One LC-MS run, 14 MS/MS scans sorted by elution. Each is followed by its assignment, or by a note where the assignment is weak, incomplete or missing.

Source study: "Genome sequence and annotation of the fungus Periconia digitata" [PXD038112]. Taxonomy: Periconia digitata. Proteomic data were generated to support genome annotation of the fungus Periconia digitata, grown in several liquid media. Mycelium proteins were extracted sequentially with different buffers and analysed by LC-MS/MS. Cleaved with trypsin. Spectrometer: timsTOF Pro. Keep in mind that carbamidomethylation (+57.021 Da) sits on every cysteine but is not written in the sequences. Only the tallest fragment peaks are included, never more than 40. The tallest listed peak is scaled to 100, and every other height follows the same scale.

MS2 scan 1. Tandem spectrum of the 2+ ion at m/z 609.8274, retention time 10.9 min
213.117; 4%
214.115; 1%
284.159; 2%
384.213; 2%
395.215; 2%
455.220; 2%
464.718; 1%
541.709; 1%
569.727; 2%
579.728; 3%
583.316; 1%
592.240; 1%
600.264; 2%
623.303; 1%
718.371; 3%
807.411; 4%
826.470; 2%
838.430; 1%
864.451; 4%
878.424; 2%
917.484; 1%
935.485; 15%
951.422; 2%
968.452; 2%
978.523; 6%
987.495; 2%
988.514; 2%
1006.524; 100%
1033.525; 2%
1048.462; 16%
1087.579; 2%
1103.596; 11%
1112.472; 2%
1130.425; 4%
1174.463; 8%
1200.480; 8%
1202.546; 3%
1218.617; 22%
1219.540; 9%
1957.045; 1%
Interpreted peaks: 284.159 y3+ +APP, 864.451 b10+, 935.485 b11+ +A, 1006.524 b12+ +A, 395.215 b9-H2O++, 917.484 b11-H2O+, 988.514 b12-H2O+, 978.523 a12+, 455.220 internal PSAGAA
Peptide: KPASPAPSAGAAPP
ID confidence: 85%
Other candidates: another sequence or form, probability 15%

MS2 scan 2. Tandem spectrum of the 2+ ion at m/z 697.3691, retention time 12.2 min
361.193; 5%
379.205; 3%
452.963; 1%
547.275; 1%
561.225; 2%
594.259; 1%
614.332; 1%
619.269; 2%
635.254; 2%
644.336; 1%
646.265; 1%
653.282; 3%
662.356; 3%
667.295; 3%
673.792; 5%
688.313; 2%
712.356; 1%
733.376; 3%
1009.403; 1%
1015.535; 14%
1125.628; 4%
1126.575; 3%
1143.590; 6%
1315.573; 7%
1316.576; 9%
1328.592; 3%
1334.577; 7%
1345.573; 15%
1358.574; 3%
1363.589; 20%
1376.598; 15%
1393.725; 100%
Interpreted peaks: 1015.535 y10+, 1143.590 y11+ +Q, 379.205 b3+ +HIQ, 662.356 b6+ +PSV, 1126.575 y11-NH3+, 361.193 b3-H2O+
Peptide: HIQPSVSVEQAAK
ID confidence: 75%
Other candidates: another sequence or form, probability 25%

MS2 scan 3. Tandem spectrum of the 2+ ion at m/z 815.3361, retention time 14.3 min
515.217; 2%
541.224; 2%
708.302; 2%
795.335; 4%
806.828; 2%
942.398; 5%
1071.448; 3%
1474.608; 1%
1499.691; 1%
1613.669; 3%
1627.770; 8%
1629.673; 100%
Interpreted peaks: 708.302 y7+, 795.335 y8+ +S, 942.398 y9+ +F, 1071.448 y10+ +E, 1474.608 b14+, 541.224 b5-H2O+, 806.828 precursor-NH3++, 1629.673 precursor+
Peptide: DNETVEFSGHTDAAH
ID confidence: 90%

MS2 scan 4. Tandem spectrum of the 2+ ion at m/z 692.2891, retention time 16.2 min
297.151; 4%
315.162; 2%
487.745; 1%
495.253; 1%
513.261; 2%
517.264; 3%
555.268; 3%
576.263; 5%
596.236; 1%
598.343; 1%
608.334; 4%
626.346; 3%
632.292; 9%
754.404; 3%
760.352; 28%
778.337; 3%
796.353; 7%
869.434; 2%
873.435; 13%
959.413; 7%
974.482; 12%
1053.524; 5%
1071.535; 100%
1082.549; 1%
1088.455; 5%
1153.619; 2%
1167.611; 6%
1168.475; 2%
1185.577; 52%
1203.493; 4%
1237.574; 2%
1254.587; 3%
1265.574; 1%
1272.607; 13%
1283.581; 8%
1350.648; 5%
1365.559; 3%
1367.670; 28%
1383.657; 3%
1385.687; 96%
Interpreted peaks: 596.236 b5+, 796.353 b7+ +SL, 959.413 b8+ +Y, 1088.455 b9+ +E, 778.337 b7-H2O+
Peptide: EHTNNSLYENY
ID confidence: 70%
Other candidates: another sequence or form, probability 30%

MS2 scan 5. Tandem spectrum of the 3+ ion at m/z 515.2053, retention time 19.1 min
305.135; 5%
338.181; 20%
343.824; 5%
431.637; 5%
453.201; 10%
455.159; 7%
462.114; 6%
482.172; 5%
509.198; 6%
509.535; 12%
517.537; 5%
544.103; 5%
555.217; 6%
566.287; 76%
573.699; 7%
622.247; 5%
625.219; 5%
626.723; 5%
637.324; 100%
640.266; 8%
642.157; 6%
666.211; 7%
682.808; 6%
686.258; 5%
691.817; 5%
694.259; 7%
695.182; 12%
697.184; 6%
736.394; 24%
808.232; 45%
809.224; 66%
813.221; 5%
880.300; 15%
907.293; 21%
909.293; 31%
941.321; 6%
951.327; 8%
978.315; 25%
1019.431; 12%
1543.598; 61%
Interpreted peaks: 338.181 y2+ +YR, 453.201 y3+ +D, 566.287 y4+ +I, 637.324 y5+ +A, 736.394 y6+ +V, 808.232 b6+, 907.293 b7+ +V, 978.315 b8+ +A, 509.198 precursor-H2O+++, 509.535 precursor-NH3+++, 1543.598 precursor+
Peptide: HQPDYNVAIDYR + an iron(III) ion in place of three protons (+52.911 Da) (site open)
ID confidence: 40%
Other candidates: another sequence or form, probability 60%

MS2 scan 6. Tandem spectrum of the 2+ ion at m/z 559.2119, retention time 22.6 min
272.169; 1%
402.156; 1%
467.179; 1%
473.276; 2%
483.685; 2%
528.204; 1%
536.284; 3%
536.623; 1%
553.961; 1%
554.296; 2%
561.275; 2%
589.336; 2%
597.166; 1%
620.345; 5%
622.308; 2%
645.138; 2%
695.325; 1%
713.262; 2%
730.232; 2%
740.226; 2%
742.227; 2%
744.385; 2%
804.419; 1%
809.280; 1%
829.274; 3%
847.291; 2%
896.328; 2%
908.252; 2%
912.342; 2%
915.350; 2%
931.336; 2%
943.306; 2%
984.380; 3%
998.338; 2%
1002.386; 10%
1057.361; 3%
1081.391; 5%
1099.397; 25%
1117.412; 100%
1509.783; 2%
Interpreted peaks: 473.276 y4+, 620.345 y5+ +F, 931.336 y7+ +E[Cation:Fe]E, 1002.386 y8+ +A, 645.138 b5+, 829.274 b7+ +LA, 943.306 b8+ +N, 984.380 y8-H2O+, 1117.412 precursor+
Peptide: DAEEFLANR + an iron(III) ion in place of three protons (+52.911 Da) (site open)
ID confidence: 40%
Other candidates: another sequence or form, probability 60%

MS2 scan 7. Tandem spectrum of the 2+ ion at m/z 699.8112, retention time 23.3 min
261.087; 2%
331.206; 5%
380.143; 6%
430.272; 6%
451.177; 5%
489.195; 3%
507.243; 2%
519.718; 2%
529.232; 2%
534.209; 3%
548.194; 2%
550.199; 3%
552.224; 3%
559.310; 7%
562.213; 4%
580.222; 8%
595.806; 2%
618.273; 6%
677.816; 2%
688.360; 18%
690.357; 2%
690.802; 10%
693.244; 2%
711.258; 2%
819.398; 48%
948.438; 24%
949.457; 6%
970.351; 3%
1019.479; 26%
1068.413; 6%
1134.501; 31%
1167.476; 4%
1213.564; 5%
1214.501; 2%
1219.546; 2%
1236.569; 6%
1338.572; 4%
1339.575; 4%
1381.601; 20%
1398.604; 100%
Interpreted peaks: 331.206 y3+ +VGR, 430.272 y4+ +V, 559.310 y5+ +E, 688.360 y6+ +E, 819.398 y7+ +M, 948.438 y8+ +E, 1019.479 y9+ +A, 1134.501 y10+ +D, 618.273 y11++ +T, 380.143 b3+ +YTD, 451.177 b4+ +A, 580.222 b5+ +E, 711.258 b6+ +M, 1068.413 b9+ +EEV, 1167.476 b10+ +V, 562.213 b5-H2O+, 693.244 b6-H2O+, 552.224 a5+, 690.802 precursor-H2O++, 1398.604 precursor+, 261.087 internal EM, 489.195 internal MEEV
Peptide: YTDAEMEEVVGR
ID confidence: 99%

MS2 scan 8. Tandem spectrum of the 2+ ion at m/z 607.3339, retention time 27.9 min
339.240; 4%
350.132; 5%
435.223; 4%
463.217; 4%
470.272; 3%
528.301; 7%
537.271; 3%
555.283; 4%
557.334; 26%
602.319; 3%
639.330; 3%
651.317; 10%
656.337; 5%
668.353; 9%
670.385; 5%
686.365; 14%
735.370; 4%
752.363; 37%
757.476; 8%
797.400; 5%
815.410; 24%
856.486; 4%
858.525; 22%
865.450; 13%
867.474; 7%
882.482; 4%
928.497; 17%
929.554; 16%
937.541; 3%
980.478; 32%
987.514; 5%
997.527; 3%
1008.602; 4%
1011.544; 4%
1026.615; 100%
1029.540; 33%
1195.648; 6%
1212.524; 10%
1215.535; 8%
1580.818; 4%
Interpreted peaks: 557.334 y5+, 686.365 y6+ +E, 815.410 y7+ +E, 928.497 y8+ +L, 1029.540 y9+ +T, 528.301 b5+, 867.474 b8+ +EPL, 668.353 y6-H2O+, 797.400 y7-H2O+, 1011.544 y9-H2O+, 639.330 b6-H2O+, 339.240 internal PLK
Peptide: AITLEEPLKAE
ID confidence: 99%

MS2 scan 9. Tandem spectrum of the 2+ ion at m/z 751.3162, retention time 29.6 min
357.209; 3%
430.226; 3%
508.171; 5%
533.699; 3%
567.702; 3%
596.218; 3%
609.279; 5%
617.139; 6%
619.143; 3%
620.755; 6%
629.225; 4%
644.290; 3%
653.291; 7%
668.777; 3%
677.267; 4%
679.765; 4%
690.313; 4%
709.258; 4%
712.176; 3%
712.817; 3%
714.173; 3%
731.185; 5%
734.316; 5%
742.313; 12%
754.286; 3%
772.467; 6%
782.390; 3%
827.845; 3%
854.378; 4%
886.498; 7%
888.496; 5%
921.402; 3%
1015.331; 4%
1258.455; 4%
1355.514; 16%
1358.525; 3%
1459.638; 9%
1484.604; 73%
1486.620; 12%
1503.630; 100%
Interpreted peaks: 772.467 y8+, 886.498 y9+ +N, 1355.514 b12+, 357.209 y3-H2O+, 712.176 b5-H2O+, 742.313 precursor-H2O++
Peptide: DFYHNAAAALEVK with an iron(III) ion in place of three protons (+52.911 Da); the site is not settled
ID confidence: 40%
Other candidates: another sequence or form, probability 60%

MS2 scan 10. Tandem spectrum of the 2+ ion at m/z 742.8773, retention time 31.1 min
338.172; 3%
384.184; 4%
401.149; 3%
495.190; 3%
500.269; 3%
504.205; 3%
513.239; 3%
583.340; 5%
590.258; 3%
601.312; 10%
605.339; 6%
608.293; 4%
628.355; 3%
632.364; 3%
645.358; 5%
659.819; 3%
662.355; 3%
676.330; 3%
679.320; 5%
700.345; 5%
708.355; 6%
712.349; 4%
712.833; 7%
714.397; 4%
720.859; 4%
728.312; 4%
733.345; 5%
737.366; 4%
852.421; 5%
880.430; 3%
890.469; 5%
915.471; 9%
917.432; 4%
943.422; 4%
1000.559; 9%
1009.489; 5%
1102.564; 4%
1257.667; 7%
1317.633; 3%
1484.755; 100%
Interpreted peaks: 605.339 y5+, 915.471 y7+ +YF, 384.184 b4+, 733.345 b7+ +SVY, 880.430 b8+ +F, 852.421 a8+, 1484.755 precursor+
Peptide: APTNSVYFGPYLR
ID confidence: 50%
Other candidates: another sequence or form, probability 50%

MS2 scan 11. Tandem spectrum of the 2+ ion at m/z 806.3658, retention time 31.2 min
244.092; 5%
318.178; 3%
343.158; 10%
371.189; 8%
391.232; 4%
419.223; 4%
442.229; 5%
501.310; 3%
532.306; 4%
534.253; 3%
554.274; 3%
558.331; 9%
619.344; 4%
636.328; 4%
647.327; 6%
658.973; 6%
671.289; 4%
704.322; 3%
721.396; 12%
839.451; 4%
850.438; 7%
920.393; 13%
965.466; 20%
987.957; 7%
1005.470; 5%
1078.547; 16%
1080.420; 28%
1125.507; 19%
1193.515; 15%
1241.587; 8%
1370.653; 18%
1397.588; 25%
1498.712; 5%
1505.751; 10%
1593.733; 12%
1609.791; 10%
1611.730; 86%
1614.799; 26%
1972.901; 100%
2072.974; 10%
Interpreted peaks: 704.322 y6+, 920.393 y8+ +DT, 1080.420 y9+ +C, 1193.515 y10+ +I, 1397.588 y12+ +GF, 419.223 b4+, 532.306 b5+ +I, 391.232 a4+, 1611.730 precursor+
Peptide: TIGFICDTDDADLR
ID confidence: 90%

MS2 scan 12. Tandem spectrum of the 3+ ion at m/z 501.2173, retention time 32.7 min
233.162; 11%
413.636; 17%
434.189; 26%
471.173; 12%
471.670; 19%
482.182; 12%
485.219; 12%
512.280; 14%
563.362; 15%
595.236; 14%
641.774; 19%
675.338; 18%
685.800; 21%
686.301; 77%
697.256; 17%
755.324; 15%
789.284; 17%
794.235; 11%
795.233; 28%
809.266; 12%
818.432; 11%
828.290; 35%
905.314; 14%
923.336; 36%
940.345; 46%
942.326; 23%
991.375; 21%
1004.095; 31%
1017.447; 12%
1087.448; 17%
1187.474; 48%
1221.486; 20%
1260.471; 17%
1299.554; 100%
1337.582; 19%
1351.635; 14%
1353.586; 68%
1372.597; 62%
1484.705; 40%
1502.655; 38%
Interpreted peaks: 512.280 y4+, 675.338 y5+ +Y, 940.345 y7+ +PD[Cation:Fe], 1299.554 y10+ +LFV, 685.800 y11++ +A, 413.636 y6-NH3++, 641.774 y10-NH3++
Peptide: MALFVPDYIDHK with an iron(III) ion in place of three protons (+52.911 Da) (unlocalised)
ID confidence: 40%
Other candidates: another sequence or form, probability 60%

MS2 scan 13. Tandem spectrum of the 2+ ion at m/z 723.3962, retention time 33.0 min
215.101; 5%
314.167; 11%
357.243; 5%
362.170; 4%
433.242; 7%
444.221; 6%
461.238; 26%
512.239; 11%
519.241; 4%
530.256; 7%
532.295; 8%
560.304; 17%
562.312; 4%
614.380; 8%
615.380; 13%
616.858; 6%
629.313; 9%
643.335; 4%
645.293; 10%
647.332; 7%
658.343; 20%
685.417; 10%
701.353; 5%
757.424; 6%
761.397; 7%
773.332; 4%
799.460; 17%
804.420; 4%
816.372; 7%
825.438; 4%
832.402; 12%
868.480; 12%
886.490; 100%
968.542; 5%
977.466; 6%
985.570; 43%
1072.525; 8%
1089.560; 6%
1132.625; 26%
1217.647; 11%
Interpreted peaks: 357.243 y3+ +KPL, 614.380 y6+ +GSL, 685.417 y7+ +A, 799.460 y8+ +N, 886.490 y9+ +S, 985.570 y10+ +V, 1132.625 y11+ +F, 215.101 b2+ +VD, 314.167 b3+ +V, 461.238 b4+ +F, 560.304 b5+ +V, 647.332 b6+ +S, 832.402 b8+ +NA, 1089.560 b11+ +GSL, 1217.647 b12+ +K, 868.480 y9-H2O+, 968.542 y10-NH3+, 629.313 b6-H2O+, 1072.525 b11-NH3+, 433.242 a4+, 804.420 a8+, 362.170 internal DVF
Peptide: VDVFVSNAGSLKPL
ID confidence: 99%

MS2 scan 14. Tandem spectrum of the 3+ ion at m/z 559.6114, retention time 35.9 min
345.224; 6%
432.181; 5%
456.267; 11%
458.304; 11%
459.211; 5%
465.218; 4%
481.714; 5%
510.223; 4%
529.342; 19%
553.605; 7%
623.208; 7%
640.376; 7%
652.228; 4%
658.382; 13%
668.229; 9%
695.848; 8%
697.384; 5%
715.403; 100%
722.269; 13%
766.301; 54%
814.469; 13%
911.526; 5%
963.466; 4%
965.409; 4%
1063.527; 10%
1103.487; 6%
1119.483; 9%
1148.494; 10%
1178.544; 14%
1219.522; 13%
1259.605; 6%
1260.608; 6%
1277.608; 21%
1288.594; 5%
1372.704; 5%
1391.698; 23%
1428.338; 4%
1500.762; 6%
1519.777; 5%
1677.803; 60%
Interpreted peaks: 345.224 y3+ +LGR, 458.304 y4+ +L, 529.342 y5+ +A, 658.382 y6+ +E, 715.403 y7+ +G, 814.469 y8+ +V, 911.526 y9+ +P, 456.267 y9++, 1178.544 y11+ +D[Cation:Fe]V, 1277.608 y12+ +V, 695.848 y13++ +I, 766.301 b7+, 1148.494 b11+, 1219.522 b12+ +A, 640.376 y6-H2O+, 1259.605 y12-H2O+, 1372.704 y13-H2O+, 1500.762 y14-H2O+, 553.605 precursor-H2O+++, 1260.608 y12-H2O+ 13C
Peptide: TGQIVDVPVGEALLGR, carrying an iron(III) ion in place of three protons (+52.911 Da) at an undetermined site
ID confidence: 90%